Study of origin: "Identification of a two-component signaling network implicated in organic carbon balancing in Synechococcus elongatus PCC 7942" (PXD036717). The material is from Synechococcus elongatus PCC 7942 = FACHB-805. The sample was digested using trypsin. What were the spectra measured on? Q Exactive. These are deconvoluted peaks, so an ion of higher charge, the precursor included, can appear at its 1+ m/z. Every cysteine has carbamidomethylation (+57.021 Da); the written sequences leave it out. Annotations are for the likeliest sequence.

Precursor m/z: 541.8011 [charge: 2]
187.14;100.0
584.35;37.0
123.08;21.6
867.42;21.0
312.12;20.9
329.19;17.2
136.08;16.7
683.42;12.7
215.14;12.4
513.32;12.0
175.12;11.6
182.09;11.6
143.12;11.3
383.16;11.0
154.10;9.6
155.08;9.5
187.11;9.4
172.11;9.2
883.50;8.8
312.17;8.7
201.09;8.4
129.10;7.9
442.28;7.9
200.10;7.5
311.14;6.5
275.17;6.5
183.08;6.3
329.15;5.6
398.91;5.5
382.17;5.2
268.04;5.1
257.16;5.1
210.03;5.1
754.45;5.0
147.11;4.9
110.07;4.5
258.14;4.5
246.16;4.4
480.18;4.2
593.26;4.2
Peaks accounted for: internal-PG = 155.08 | a2 = 172.11 | y1 = 175.12 | b2-H2O = 182.09 | b2-NH3 = 183.08 | b2 = 200.10 | internal-AE = 201.09 | y5(2+) = 257.16 | b3-H2O = 311.14 | b3-NH3 = 312.12 | y3-NH3 = 312.17 | b3 = 329.15 | y3 = 329.19 | b4-H2O = 382.17 | b4-NH3 = 383.16 | y4 = 442.28 | y5 = 513.32 | y6 = 584.35 | y7 = 683.42 | y8 = 754.45 | y9 = 883.50
Best hit: QAEAVAALPGR (0.99)
Theoretical neutral mass: 1081.5880 Da
Share of listed intensity explained: 47%
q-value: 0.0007
Protein match: Uncharacterized protein (Synpcc7942_2281, Q31KV8)
Protein positions: 233-243
Species: Synechococcus elongatus
Measured neutral mass: 1081.588 Da